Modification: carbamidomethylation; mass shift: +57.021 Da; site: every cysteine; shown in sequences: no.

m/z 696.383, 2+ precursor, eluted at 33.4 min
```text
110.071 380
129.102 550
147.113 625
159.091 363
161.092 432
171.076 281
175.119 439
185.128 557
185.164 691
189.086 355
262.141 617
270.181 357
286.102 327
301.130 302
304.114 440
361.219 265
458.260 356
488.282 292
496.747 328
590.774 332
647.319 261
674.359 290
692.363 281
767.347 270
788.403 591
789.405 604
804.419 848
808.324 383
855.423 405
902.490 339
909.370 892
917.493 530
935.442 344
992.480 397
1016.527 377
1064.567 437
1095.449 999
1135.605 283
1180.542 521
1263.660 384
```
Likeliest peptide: KGAAFLGLGTDSVR
Estimated probability: 0.99
PTMs: none | Formula: C61H102N18O19 | Theoretical neutral mass: 1390.7569 Da | Share of listed intensity explained: 18% | Bond coverage: 7 of 13 | Protein: Cysteine sulfinic acid decarboxylase (CSAD, A0AAA9T8U5) | Location: 216-229 | Organism: Bos taurus | Stretches of unproven order: G2-A3, G7-D11, S12-V13
Peak identities:
ion	m/z
y_8	804.419
y_9	917.493
y_1	175.119
y_10	1064.567
y_13	1263.660
y_11	1135.605
y_3	361.219

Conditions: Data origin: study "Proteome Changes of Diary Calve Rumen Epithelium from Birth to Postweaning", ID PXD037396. Sample organism: Bos taurus. Digestion: trypsin. Run on Q Exactive HF, fragmented with HCD.